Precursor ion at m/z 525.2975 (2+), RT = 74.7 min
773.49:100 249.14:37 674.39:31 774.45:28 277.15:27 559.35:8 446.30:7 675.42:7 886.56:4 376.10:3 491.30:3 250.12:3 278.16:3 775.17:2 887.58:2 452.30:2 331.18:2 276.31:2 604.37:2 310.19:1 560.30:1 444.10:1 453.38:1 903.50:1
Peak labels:
  446.30 y4
  559.35 y5 +L
  674.39 y6 +D
  773.49 y7 +V
  886.56 y8 +L
  277.15 b2 +YL
  376.10 b3 +V
  491.30 b4 +D
  604.37 b5 +L
  903.50 b8 +GLE
  249.14 a2
  560.30 y5 13C
  675.42 y6 13C
  887.58 y8 13C
Proposed sequence: YLVDLGLEK
ID confidence: confident
Calculated monoisotopic mass: 1048.5805 Da | Mass error: -0.0 ppm | Share of listed intensity explained: 84% | Organism: Mesomycoplasma hyopneumoniae | Order not shown by the fragments: G6-E8

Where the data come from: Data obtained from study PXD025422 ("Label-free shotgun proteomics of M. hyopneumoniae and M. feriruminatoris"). The study covers Mesomycoplasma hyopneumoniae 232 and Mycoplasma feriruminatoris. Sample conditions: strain: 232; material: cells; medium: Hayflick medium without glucose with 0.5% sodium pyruvate; time: 48 h growth. Enzyme: trypsin. The measurements used LTQ Orbitrap Velos as the mass spectrometer and CID for fragmentation. Low-resolution MS/MS; allow 0.5 m/z on fragment masses.